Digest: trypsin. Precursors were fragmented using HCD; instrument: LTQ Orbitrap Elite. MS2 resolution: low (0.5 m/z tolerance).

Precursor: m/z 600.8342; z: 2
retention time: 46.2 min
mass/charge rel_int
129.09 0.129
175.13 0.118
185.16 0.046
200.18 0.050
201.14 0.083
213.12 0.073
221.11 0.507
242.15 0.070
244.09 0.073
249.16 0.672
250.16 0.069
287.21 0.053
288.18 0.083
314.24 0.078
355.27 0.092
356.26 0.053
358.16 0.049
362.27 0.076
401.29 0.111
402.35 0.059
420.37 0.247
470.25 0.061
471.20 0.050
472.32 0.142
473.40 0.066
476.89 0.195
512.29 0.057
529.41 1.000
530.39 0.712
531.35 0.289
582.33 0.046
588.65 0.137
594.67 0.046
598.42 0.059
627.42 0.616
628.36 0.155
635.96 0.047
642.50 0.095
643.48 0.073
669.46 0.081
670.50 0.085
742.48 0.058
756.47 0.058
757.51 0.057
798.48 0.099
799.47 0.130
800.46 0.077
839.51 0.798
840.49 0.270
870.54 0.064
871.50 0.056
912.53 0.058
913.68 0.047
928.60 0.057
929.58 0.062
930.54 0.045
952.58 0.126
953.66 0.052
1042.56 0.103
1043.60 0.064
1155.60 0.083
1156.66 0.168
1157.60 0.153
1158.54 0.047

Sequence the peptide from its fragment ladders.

With m/z 600.8342 and charge 2+, the precursor has a neutral mass of 1199.654 Da.

y series, read from the C-terminus, starting from water plus a proton (19.018):
y1 175.13: +156.11 = R
y2 288.18: +113.05 = L/I
y3 401.29: +113.11 = L/I
y4 530.39: +129.10 = E
y5 627.42: +97.03 = P
y6 742.48: +115.06 = D
y7 839.51: +97.03 = P
y8 952.58: +113.07 = L/I
From the final y ion to the full peptide (MH+): 248.08 = maybe F + T, or M(+15.99) + T; order not shown

The b ions, taken from the N-terminus, build up from a proton (1.007):
b2 249.16: +248.15 = maybe F + T, or M(+15.99) + T; order not shown
b3 362.27: +113.11 = L/I
b? 800.46: +438.19 = an open gap
What is left from the last b ion to MH+ less water: 382.19 = an open gap

What the steps support is [248.15]LPDPELLR; they leave the rest open. Any L could be I.

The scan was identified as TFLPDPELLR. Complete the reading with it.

248.15: TF, 248.116 by calculation
Calculated mass 1199.655 Da; observed 1199.654 Da.

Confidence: high, 99%
Fragment ions: 839.51 = y7, 530.39 = y4, 249.16 = b2, 627.42 = y5, 221.11 = a2, 531.35 = y4 iso1, 840.49 = y7 iso1, 420.37 = y7(2+), 476.89 = y8(2+), 628.36 = y5 iso1, 952.58 = y8, 175.13 = y1, 401.29 = y3, 288.18 = y2, 314.24 = y5(2+), 800.46 = b7, 362.27 = b3, 742.48 = y6, 512.29 = y4-H2O, 953.66 = y8 iso1